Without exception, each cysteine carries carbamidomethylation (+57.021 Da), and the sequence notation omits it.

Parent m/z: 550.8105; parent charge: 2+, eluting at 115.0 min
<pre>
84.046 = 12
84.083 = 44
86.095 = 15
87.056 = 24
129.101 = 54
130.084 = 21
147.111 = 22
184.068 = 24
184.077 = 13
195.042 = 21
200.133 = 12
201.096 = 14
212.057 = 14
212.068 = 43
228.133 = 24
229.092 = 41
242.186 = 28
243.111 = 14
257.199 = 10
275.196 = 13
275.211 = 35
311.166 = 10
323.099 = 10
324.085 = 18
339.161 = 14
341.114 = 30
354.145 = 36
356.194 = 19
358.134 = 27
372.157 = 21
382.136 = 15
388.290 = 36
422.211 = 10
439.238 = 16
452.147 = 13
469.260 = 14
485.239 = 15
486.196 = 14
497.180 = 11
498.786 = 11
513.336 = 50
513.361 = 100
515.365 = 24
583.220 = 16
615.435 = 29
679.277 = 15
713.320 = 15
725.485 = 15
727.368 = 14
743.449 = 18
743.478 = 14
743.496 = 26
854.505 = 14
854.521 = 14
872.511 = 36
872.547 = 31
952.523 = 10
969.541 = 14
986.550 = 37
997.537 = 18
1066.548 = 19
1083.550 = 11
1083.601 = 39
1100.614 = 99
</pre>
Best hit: NNEQNILKK (confidence 99%)
Molecular formula: C46H81N15O16; Mass error: +7.1 ppm; Matched intensity: 49%; Precursor neutral mass: 1099.606 Da; Residues the ladder does not order: N5-I6
Annotated peaks:
ion	m/z
p	1100.614
y1-H2O	129.101
imm(K-NH3)	84.083
b2-NH3	212.068
b2	229.092
y8	986.550
y3	388.290
y7	872.511
y2	275.211
b3-NH3	341.114
y5	615.435
b3	358.134
a1	87.056
y1	147.111
y1-NH3	130.084
int(QNI)	356.194
b5-NH3	583.220
b6	713.320
imm(L/I)	86.095
int(EQNI)	485.239
y8-NH3	969.541
a2	201.096
y6	743.478
b4	486.196
y7-H2O	854.505
imm(E-H2O)	84.046
y2-H2O	257.199

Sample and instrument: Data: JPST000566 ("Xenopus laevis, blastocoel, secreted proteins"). The origin of the sample is Xenopus laevis. NanoLC-MS/MS with miniaturized spray columns on Orbitrap Fusion Lumos, TripleTOF 5600 or Q Exactive. Peptides were produced with trypsin as the protease.